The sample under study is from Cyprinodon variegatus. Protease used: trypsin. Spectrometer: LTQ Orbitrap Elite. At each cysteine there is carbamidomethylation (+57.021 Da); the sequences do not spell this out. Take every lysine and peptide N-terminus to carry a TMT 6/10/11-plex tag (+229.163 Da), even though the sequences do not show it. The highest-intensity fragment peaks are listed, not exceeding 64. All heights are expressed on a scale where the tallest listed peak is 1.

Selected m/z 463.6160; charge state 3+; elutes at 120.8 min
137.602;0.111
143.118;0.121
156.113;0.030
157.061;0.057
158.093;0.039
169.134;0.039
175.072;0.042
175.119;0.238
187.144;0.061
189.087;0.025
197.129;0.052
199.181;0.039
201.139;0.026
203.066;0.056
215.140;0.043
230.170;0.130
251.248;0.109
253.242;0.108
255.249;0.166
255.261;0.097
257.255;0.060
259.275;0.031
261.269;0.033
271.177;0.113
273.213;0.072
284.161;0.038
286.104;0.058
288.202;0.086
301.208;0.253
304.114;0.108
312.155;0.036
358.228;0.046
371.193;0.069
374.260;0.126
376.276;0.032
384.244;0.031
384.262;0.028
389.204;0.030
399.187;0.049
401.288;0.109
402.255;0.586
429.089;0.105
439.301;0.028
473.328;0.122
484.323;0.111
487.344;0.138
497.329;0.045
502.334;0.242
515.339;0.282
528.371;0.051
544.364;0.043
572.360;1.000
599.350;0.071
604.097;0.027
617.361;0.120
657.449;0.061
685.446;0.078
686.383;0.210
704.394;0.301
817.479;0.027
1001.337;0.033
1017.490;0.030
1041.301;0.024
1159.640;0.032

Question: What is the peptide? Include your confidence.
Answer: ATLGISDTLIR (prob. 0.99)

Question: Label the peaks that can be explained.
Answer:
ion	m/z
y1	175.119
y2	288.202
y3	401.288
y4	502.334
y5	617.361
y6	704.394
y7	817.479
b1	301.208
b2	402.255
b3	515.339
b4	572.360
b5	685.446
y1-NH3	158.093
y2-NH3	271.177
y3-NH3	384.262
y4-H2O	484.323
y5-H2O	599.350
y6-H2O	686.383
b2-H2O	384.244
b3-H2O	497.329
a1	273.213
a2	374.260
a3	487.344
a4	544.364
a5	657.449
SD-CO internal	175.072
TL-CO internal	187.144
TL-H2O internal	197.129
SD internal	203.066
TL internal	215.140
SDT-H2O internal	286.104
SDT internal	304.114
whole tag	230.170

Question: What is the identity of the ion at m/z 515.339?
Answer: Ion b3 is the peak at m/z 515.339: the first 3 residues (ATL), charge 1+.

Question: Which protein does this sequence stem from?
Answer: Cystathionine gamma-lyase (A0A3Q2CUV2), residues 371 to 381.